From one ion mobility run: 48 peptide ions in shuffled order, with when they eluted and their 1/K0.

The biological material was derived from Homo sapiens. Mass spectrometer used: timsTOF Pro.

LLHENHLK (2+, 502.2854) RT 8.0 min; 1/K0 = 0.850
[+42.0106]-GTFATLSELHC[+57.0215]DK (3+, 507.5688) RT 41.3 min; 1/K0 = 0.798
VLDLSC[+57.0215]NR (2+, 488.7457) RT 32.6 min; 1/K0 = 0.847
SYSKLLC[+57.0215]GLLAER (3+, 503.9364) RT 65.6 min; 1/K0 = 0.795
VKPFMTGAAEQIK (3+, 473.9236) RT 39.7 min; 1/K0 = 0.770
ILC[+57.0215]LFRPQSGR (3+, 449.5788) RT 47.2 min; 1/K0 = 0.800
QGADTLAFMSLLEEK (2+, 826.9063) RT 91.3 min; 1/K0 = 1.070
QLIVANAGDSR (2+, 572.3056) RT 32.1 min; 1/K0 = 0.881
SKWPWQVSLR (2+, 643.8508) RT 61.5 min; 1/K0 = 0.942
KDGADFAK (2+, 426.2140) RT 0.4 min; 1/K0 = 0.760
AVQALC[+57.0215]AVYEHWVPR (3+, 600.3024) RT 69.5 min; 1/K0 = 0.833
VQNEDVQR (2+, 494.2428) RT 4.6 min; 1/K0 = 0.831
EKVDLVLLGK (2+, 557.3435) RT 51.6 min; 1/K0 = 0.895
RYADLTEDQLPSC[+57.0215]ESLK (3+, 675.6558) RT 50.8 min; 1/K0 = 0.856
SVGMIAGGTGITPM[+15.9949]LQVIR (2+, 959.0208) RT 75.2 min; 1/K0 = 1.143
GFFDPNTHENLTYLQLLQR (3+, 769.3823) RT 84.5 min; 1/K0 = 0.917
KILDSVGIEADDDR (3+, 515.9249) RT 44.7 min; 1/K0 = 0.810
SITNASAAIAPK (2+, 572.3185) RT 34.8 min; 1/K0 = 0.942
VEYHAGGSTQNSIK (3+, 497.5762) RT 20.3 min; 1/K0 = 0.785
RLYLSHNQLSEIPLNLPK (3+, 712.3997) RT 64.5 min; 1/K0 = 0.923
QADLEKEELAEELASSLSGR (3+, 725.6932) RT 73.1 min; 1/K0 = 0.985
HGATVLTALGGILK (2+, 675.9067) RT 72.0 min; 1/K0 = 1.000
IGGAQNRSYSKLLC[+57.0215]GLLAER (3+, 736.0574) RT 63.1 min; 1/K0 = 0.994
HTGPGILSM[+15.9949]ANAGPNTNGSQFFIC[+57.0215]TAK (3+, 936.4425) RT 63.4 min; 1/K0 = 1.007
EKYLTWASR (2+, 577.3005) RT 37.0 min; 1/K0 = 0.916
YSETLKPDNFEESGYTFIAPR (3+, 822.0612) RT 68.0 min; 1/K0 = 0.961
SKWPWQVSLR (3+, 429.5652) RT 61.3 min; 1/K0 = 0.763
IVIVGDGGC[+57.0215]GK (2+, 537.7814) RT 34.0 min; 1/K0 = 0.858
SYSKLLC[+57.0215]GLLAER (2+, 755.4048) RT 65.6 min; 1/K0 = 1.062
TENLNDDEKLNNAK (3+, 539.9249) RT 23.4 min; 1/K0 = 0.849
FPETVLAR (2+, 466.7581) RT 45.0 min; 1/K0 = 0.817
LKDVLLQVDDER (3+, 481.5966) RT 49.0 min; 1/K0 = 0.786
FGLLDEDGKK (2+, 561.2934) RT 38.1 min; 1/K0 = 0.890
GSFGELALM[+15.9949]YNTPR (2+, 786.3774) RT 62.5 min; 1/K0 = 1.040
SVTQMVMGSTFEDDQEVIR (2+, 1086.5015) RT 72.5 min; 1/K0 = 1.202
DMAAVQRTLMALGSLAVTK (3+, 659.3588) RT 102.1 min; 1/K0 = 0.932
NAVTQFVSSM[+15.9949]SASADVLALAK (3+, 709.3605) RT 82.3 min; 1/K0 = 0.987
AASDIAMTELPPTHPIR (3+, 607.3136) RT 53.8 min; 1/K0 = 0.856
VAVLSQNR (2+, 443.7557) RT 23.1 min; 1/K0 = 0.782
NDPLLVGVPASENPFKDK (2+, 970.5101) RT 68.0 min; 1/K0 = 1.167
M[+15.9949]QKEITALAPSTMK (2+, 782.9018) RT 37.7 min; 1/K0 = 1.063
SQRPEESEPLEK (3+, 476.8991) RT 19.7 min; 1/K0 = 0.774
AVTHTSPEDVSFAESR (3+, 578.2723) RT 35.7 min; 1/K0 = 0.809
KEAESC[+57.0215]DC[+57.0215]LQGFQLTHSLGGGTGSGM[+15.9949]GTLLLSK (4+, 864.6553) RT 67.3 min; 1/K0 = 0.938
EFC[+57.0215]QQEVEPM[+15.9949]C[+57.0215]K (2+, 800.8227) RT 32.7 min; 1/K0 = 1.007
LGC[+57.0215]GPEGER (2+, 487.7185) RT 16.8 min; 1/K0 = 0.803
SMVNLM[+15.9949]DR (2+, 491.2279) RT 32.7 min; 1/K0 = 0.831
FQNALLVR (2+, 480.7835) RT 45.2 min; 1/K0 = 0.861